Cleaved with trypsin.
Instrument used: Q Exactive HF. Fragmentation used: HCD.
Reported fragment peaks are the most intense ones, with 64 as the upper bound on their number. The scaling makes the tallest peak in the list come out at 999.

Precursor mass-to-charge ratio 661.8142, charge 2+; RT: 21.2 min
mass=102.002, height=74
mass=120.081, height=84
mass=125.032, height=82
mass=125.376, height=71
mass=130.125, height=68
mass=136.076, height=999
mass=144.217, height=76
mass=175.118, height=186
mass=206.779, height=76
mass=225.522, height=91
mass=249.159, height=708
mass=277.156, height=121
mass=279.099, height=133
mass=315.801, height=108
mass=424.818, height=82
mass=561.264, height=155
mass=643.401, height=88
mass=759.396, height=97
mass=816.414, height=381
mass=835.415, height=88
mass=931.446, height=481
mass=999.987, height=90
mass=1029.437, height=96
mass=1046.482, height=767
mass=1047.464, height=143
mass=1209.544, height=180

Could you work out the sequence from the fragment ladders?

In neutral form, the 2+ precursor at m/z 661.8142 has a mass of 1321.614 Da.

Start at 19.018 (water plus a proton) and follow the y series from the C-terminus:
y1 175.118: +156.100 = R
y? 561.264: +386.146 = an unresolved gap
y? 759.396: +198.132 = possibly V + V
y? 816.414: +57.018 = G
y? 931.446: +115.032 = possibly D
y? 1046.482: +115.036 = D
y? 1209.544: +163.062 = Y
Intact peptide (MH+) less the final y ion: 113.08 = L/I

These steps get as far as LYD{115.032}G{198.132}{386.146}R, leaving the gaps open. Any L could be I.

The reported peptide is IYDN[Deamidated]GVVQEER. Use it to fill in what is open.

Gap 115.032 -> N[Deamidated] (115.027)
Gap 198.132 -> VV (198.137)
Gap 386.146 -> QEE (386.144)
Peptide mass: 1321.615 Da (calculated).

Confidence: firm, 99%
Peaks accounted for: 136.076 = imm(Y), 175.118 = y1, 249.159 = a2, 277.156 = b2, 279.099 = int YD, 561.264 = y4, 759.396 = y6, 816.414 = y7, 931.446 = y8, 1029.437 = y9-NH3, 1046.482 = y9, 1209.544 = y10